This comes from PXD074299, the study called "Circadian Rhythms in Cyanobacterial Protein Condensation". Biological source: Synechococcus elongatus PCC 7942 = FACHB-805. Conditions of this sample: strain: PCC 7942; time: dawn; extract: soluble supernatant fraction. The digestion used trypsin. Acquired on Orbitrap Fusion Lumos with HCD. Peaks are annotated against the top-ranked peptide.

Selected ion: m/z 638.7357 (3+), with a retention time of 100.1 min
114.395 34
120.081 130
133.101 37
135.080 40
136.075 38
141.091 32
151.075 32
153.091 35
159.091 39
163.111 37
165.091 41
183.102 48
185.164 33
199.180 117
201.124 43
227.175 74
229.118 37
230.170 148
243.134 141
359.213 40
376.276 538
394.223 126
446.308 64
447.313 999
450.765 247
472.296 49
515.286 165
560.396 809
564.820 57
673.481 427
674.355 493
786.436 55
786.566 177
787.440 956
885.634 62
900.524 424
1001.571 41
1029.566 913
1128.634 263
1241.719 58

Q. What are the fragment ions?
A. 199.18 (internal LL-CO), 201.12 (internal LS), 227.18 (internal LL), 229.12 (internal DL), 230.17 (cleaved tag), 243.13 (internal LE), 359.21 (b1), 376.28 (y1), 447.31 (y2), 472.30 (b2), 560.40 (y3), 673.48 (y4), 674.36 (b4), 786.57 (y5), 787.44 (b5), 885.63 (y6), 900.52 (b6), 1001.57 (a7), 1029.57 (b7), 1128.63 (b8), 1241.72 (b9)

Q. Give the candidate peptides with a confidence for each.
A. [+229.1629]-ELSDLLEVLLLAK[+229.1629]
Conf.: 99%
Alternatives: n/a

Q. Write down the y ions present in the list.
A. y1, y2, y3, y4, y5 and y6.

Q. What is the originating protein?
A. Phosphoenolpyruvate carboxylase (ppc, P06516, Synechococcus sp.), residues 622 to 634 (other genes whose proteins hold it: 1).